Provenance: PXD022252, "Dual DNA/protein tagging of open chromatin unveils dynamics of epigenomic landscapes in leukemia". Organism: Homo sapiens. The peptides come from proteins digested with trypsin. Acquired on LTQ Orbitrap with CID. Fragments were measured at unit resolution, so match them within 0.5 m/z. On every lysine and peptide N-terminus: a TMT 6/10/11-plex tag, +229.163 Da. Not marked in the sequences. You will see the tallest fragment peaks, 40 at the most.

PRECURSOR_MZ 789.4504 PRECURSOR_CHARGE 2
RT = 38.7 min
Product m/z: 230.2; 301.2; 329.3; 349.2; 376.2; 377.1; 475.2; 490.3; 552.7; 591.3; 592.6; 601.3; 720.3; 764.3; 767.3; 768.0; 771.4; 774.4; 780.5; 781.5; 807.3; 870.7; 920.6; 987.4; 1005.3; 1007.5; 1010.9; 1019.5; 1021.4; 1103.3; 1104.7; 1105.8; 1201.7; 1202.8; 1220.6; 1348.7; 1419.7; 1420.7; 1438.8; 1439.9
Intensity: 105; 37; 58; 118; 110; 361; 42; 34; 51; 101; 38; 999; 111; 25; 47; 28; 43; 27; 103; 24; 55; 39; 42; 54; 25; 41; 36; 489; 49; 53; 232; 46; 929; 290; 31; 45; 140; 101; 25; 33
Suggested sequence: FPPSLSETNK
ID confidence: 99%
Other contenders: none
Modified residues: only the fixed ones; Theoretical neutral mass: 1576.8867 Da; Error: -0.3 ppm; Share of listed intensity explained: 71%; Backbone bonds with an ion: 8 of 9; Source protein: Protein PRRC2C (PRRC2C, Q9Y520); Organism: Homo sapiens
Peak identities:
mz,ion
349.2,a1
376.2,y1
377.1,b1
490.3,y2
552.7,y8 2+
591.3,y3
601.3,y9 2+
720.3,y4
771.4,b5
780.5,precursor-H2O 2+
807.3,y5
987.4,b7
1007.5,y7
1104.7,y8
1105.8,y8 13C
1201.7,y9
1202.8,y9 13C